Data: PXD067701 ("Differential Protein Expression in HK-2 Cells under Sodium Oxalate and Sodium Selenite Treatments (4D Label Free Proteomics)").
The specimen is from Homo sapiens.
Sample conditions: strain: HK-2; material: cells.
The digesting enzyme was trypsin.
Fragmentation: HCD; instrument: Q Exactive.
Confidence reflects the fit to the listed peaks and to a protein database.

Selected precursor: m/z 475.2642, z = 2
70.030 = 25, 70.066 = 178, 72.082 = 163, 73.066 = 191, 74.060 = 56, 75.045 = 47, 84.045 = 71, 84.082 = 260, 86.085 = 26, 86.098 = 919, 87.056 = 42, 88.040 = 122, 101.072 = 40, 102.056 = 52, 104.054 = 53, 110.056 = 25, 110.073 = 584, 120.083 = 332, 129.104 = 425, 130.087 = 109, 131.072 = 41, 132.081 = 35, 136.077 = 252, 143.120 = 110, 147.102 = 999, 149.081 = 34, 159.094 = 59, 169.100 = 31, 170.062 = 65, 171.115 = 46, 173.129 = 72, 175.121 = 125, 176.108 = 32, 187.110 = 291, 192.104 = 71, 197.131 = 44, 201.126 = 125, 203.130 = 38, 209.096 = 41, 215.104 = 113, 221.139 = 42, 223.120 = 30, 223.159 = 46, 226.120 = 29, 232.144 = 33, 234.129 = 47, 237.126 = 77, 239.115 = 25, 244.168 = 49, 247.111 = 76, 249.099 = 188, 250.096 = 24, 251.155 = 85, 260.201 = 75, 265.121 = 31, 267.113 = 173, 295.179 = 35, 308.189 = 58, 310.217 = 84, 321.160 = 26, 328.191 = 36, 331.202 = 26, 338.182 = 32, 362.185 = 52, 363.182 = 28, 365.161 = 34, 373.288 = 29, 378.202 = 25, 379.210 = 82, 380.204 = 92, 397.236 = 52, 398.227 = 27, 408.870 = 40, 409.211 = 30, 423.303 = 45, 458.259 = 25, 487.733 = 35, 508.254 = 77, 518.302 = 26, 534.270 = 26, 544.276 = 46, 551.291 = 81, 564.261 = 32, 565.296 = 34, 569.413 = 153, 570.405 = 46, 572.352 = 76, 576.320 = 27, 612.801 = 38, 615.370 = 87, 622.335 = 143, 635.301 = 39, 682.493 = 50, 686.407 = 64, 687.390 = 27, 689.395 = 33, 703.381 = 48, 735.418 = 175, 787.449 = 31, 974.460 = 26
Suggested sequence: DVLANVYR
Reliability: 60%
Neutral mass: 948.514 Da
Ions assigned: L/I immonium = 86.098; a2 = 187.110; Y immonium = 136.077; y6 = 735.418; V immonium = 72.082; y5 = 622.335; y1 = 175.121; a1 = 88.040; b2 = 215.104; y4 = 551.291; N immonium = 87.056; b3 = 328.191; y2 = 338.182; y4-NH3 = 534.270; y2-NH3 = 321.160